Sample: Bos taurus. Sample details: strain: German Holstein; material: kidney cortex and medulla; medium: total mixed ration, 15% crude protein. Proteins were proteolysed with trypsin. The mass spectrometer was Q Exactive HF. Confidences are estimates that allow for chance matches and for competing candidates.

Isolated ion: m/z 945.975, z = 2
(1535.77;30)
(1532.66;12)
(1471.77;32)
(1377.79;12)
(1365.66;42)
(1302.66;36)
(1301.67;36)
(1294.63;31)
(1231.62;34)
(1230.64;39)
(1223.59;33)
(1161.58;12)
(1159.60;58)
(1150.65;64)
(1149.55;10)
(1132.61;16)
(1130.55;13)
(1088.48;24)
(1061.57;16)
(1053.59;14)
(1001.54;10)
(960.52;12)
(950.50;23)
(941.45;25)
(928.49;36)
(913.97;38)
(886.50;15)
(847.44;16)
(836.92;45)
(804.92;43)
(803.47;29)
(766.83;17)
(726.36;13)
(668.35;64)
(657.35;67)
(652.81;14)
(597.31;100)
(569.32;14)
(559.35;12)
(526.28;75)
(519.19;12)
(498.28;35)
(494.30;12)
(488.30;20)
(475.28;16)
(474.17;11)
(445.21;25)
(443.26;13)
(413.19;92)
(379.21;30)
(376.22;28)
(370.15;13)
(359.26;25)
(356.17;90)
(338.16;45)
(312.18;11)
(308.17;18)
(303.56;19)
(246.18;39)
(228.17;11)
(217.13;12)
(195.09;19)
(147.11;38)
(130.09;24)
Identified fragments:
y1 147.11
y2 246.18
y3 359.26
y4 488.30
y5 559.35
y7 803.47
y8 950.50
y11 1223.59
y12 1294.63
y13 1365.66
y15 1535.77
y16 2+ 836.92
b3 356.17
b4 413.19
b5 526.28
b6 597.31
b7 668.35
b10 941.45
b11 1088.48
b15 1532.66
b15 2+ 766.83
y1-NH3 130.09
y2-H2O 228.17
y8-CH4SO 886.50
y10-NH3 1149.55
y11-CH4SO 1159.60
y12-CH4SO 1230.64
y13-CH4SO 1301.67
y15-CH4SO 1471.77
y16-CH4SO 2+ 804.92
b3-H2O 338.16
a5 498.28
a6 569.32
prec-CH4SO 2+ 913.97
int. HG 195.09
int. HGL 308.17
int. HGLA 379.21
int. PFAE 445.21
int. PFAEIV 657.35
Possible identities: {"AFHGLAAGTDM[Oxidation]PFAEIVK": "99%"}
Monoisotopic mass: 1889.9346 Da; Protein: Xylulose kinase (XYLB, A0ABI0NLG3); Species: Bos taurus; Observed mass: 1889.935 Da; Order not fixed by the main ion series: A1-F2, G8-D10, P12-F13